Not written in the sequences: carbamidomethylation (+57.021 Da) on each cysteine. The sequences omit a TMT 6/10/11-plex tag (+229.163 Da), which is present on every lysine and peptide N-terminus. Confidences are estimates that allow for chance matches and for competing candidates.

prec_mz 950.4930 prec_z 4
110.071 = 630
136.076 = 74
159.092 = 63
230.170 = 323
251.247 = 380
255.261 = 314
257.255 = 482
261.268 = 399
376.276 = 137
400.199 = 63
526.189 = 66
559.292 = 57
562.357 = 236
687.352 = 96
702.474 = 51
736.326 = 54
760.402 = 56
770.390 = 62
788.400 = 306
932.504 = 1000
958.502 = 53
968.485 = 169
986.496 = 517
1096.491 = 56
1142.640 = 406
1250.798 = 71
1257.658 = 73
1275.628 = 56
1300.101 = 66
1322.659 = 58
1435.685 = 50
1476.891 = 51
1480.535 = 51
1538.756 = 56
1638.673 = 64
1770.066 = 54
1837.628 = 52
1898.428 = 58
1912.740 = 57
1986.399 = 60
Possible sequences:
- EEAAGTPTHVVNWVNAILGSEHDPIPGTDWK, probability 90%
Mods: only the fixed ones | Backbone bonds with an ion: 9 of 30 | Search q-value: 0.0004
Annotated peaks:
m/z 932.504: y6
m/z 110.071: H immonium
m/z 986.496: b8
m/z 1142.640: y8
m/z 230.170: tag ion
m/z 788.400: b6
m/z 562.357: y2
m/z 968.485: b8-18
m/z 376.276: y1
m/z 687.352: b5
m/z 1257.658: y9
m/z 400.199: internal VNW
m/z 159.092: W immonium
m/z 770.390: b6-18
m/z 559.292: b3
m/z 760.402: a6
m/z 958.502: a8

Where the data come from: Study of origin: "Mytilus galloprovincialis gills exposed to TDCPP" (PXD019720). Species sampled: Mytilus galloprovincialis. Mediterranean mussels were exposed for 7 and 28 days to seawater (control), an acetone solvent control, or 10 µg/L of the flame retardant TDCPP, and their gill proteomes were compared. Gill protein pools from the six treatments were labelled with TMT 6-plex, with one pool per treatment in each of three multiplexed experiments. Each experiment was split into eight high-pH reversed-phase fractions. The sample: run type: fraction series; material: gills; mixed conditions: control, solvent control (acetone) and TDCPP 10 µg/L at 7 and 28 days; extract: high pH reversed-phase peptide fraction; fraction: fraction 7. Protease used: trypsin. MS/MS acquired on LTQ Orbitrap Elite.